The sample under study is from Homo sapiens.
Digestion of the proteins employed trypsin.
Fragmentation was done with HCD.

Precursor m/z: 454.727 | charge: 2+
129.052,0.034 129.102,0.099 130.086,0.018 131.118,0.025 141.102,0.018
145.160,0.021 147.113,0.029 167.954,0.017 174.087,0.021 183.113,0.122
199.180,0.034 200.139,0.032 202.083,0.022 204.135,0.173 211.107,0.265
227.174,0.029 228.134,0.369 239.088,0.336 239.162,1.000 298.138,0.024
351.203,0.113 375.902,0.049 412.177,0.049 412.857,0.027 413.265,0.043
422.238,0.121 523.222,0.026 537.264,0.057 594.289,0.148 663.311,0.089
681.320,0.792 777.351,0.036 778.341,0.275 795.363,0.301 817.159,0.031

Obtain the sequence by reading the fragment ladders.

Taking the precursor at m/z 454.727 with its charge of 2+, we get a neutral mass of 907.439 Da.

y ions in order from the C-terminus, measured from water plus a proton (19.018):
y1 147.113: +128.095 = K
y2 204.135: +57.022 = G
y3 351.203: +147.068 = F
y4 422.238: +71.035 = A
y5 537.264: +115.026 = a gap consistent with D
y6 594.289: +57.025 = G
y7 681.320: +87.031 = S
y8 795.363: +114.043 = N
Step from the final y ion to the whole peptide (MH+): 113.08 = L/I

The steps fix LNSG[gap 115.026]AFGK, where a mass stands for residues that they leave open. L stands for leucine or isoleucine, which have the same mass.

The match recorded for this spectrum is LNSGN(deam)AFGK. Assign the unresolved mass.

115.026 Da is N(deam), whose residues add up to 115.027.
Total: 907.440 Da calculated, 907.439 Da from the precursor.

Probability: 0.99
Peak annotations: y1+ 147.113; y2+ 204.135; y3+ 351.203; y4+ 422.238; y5+ 537.264; y6+ 594.289; y7+ 681.320; y8+ 795.363; b2+ 228.134; y1-H2O+ 129.102; y1-NH3+ 130.086; y7-H2O+ 663.311; y8-H2O+ 777.351; y8-NH3+ 778.341; b2-NH3+ 211.107; b3-NH3+ 298.138; a2+ 200.139; int NS-CO 174.087; int NS 202.083